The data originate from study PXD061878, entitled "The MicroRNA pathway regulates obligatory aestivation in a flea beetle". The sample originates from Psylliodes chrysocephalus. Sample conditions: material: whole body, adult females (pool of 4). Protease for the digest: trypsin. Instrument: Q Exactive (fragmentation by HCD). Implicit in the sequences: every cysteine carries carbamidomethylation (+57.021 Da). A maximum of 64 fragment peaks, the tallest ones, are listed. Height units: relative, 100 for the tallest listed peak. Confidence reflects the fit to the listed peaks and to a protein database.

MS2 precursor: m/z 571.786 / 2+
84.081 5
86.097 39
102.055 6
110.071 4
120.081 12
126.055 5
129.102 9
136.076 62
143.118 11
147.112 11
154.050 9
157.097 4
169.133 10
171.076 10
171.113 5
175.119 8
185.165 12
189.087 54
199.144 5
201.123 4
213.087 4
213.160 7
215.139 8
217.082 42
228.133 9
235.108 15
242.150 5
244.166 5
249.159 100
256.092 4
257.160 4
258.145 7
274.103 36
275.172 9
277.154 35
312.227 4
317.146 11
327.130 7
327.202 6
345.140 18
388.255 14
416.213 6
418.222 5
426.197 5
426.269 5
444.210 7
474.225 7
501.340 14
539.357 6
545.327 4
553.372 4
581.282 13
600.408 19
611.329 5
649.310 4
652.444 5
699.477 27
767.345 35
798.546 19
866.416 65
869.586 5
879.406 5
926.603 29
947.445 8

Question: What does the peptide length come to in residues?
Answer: Residue count: 9.

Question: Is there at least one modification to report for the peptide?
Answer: No, none.

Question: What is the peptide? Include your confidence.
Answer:
1. YIVGEYGWR	98%

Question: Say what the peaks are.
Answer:
* 249.159 = a2
* 866.416 = y7
* 136.076 = imm. Y
* 86.097 = imm. L/I
* 277.154 = b2
* 767.345 = y6
* 581.282 = y4
* 175.119 = y1
* 102.055 = imm. E
* 418.222 = y3
Another precursor seems to contribute: SEGAVVVLLQK, 2+, precursor 571.84. Ions: y1 147.112, b2 217.082, b3 274.103, y2 275.172, b4 345.140, y3 388.255, b5 444.210, y4 501.340, y5 600.408, y6 699.477, y7 798.546, y8 869.586, y9 926.603